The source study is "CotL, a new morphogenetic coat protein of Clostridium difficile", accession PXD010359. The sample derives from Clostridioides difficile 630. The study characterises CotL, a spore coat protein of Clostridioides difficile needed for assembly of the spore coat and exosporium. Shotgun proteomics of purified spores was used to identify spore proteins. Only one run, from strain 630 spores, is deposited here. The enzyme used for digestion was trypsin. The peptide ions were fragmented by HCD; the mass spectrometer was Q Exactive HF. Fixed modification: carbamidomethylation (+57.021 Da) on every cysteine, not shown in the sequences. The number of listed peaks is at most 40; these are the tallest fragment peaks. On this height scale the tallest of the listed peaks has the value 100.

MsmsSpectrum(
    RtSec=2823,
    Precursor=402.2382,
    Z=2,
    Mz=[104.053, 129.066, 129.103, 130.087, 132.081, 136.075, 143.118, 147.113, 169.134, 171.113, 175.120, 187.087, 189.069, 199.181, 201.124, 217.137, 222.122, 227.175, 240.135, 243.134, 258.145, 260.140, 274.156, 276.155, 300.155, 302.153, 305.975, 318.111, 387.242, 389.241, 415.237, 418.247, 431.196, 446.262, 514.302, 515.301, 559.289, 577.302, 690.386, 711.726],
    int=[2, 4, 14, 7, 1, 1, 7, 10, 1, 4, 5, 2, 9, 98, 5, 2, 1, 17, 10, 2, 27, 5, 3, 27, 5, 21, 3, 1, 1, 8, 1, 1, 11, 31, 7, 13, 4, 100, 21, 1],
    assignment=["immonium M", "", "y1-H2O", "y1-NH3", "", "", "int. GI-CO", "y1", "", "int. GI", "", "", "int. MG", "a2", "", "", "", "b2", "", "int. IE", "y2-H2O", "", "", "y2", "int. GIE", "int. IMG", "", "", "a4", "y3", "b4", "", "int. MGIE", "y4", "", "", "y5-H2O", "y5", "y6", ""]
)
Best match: LIMGIEK
ID confidence: almost certain, 99%
Next best: none
PTMs: none | Monoisotopic mass: 802.4623 Da | From protein: ABC-type transport system, ATP-binding protein (CD630_36080, Q181L0) | Protein positions: 50-56 | Stretches of unproven order: none